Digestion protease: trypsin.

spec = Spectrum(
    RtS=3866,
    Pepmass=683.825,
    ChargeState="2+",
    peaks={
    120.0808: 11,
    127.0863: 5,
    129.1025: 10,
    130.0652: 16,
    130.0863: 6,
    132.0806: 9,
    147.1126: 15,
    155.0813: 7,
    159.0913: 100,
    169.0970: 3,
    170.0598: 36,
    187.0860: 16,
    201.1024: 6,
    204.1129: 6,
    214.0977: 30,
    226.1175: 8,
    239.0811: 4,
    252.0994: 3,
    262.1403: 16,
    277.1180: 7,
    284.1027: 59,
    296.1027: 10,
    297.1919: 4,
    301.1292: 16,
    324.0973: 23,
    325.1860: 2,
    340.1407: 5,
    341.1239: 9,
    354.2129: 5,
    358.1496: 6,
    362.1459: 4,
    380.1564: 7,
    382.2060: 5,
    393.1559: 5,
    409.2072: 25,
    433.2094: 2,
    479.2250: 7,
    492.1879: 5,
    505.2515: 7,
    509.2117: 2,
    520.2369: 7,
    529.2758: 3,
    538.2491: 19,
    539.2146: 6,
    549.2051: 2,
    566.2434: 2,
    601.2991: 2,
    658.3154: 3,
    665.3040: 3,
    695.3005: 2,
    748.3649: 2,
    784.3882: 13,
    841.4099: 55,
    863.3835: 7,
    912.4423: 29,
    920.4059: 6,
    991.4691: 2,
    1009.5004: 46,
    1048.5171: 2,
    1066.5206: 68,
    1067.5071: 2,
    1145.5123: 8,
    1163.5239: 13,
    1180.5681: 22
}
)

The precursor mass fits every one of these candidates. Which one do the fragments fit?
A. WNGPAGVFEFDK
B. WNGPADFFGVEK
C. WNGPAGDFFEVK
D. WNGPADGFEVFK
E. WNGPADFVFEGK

Choice A, WNGPAGVFEFDK. b and y ions matched in the spectrum: 13 for A, 9 for B, 10 for C, 9 for D and 10 for E.

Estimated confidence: almost certain, 99%
Ion assignments:
- 120.0808: F immonium
- 127.0863: int(GP-CO)
- 129.1025: y1-H2O
- 130.0863: y1-NH3
- 147.1126: y1
- 155.0813: int(GP)
- 159.0913: W immonium
- 169.0970: int(PA)
- 226.1175: int(GPA)
- 262.1403: y2
- 277.1180: int(FE)
- 284.1027: b2-NH3
- 301.1292: b2
- 325.1860: int(PAGV)
- 340.1407: b3-H2O
- 341.1239: b3-NH3
- 358.1496: b3
- 409.2072: y3
- 433.2094: int(GVFE)
- 505.2515: y9++
- 509.2117: b5-NH3
- 520.2369: y4-H2O
- 538.2491: y4
- 539.2146: int(FEFD)
- 566.2434: b6-NH3
- 601.2991: int(PAGVFE)
- 665.3040: b7-NH3
- 784.3882: y6
- 841.4099: y7
- 912.4423: y8
- 1009.5004: y9
- 1048.5171: y10-H2O
- 1066.5206: y10
- 1163.5239: y11-NH3
- 1180.5681: y11